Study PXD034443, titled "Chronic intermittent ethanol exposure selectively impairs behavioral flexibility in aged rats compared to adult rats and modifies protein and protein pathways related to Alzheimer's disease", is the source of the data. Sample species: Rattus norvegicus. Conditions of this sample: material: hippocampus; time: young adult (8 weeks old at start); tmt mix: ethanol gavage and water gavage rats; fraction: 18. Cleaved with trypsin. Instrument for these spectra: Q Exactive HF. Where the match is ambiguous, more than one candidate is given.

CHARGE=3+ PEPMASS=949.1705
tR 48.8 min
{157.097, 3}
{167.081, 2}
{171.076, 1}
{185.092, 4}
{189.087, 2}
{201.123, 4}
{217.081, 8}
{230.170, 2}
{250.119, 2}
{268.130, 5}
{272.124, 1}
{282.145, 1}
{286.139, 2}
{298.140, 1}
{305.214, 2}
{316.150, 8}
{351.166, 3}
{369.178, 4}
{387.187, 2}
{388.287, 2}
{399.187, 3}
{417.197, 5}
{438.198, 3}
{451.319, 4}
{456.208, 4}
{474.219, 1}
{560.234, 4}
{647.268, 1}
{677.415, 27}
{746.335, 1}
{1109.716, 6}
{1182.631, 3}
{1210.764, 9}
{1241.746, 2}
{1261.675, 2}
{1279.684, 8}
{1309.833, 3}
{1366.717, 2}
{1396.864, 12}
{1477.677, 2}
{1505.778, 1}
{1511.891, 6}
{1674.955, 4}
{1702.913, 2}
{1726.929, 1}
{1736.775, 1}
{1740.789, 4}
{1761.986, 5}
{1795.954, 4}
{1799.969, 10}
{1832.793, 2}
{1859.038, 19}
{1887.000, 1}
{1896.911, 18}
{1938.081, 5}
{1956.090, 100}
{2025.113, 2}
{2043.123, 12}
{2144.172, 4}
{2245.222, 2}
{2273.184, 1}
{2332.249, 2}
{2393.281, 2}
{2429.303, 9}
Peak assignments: 451.319 (y1 +K(tmtpro)), 677.415 (y3 +PE), 1109.716 (y4 +K(tmtpro)), 1210.764 (y5 +T), 1309.833 (y6 +V), 1396.864 (y7 +S), 1511.891 (y8 +D), 1674.955 (y9 +Y), 1761.986 (y10 +S), 1859.038 (y11 +P), 1956.090 (y12 +P), 2043.123 (y13 +S), 2144.172 (y14 +T), 2245.222 (y15 +T), 2332.249 (y16 +S), 2429.303 (y17 +P), 217.081 (b2 +TD), 316.150 (b3 +V), 417.197 (b4 +T), 1736.775 (b17), 1938.081 (y12-H2O), 2025.113 (y13-H2O), 298.140 (b3-H2O), 399.187 (b4-H2O), 189.087 (a2), 157.097 (internal PS-CO), 167.081 (internal PS-H2O), 185.092 (internal PS), 201.123 (internal VT), 268.130 (internal TPS-H2O), 282.145 (internal SPP), 286.139 (internal TPS), 369.178 (internal SPPS), 387.187 (internal TPST), 474.219 (internal PSTTS), 560.234 (internal PPSYD), 647.268 (internal PPSYDS), 305.214 (whole tag)
Peptide candidates:
#1 TDVTPSTTSPPSYDSVTK(tmtpro)PEK(tmtpro) - very high
Formula: C112[13C]14H203N25[15N]4O44
Calculated monoisotopic mass: 2844.4890 Da
Error: +0.2 ppm
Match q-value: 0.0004
Protein match: Sodium channel protein type 2 subunit alpha (Scn2a, P04775)
Location: 1963-1983
Taxon: Rattus norvegicus
Order taken from the database: T1-D2, P19-E20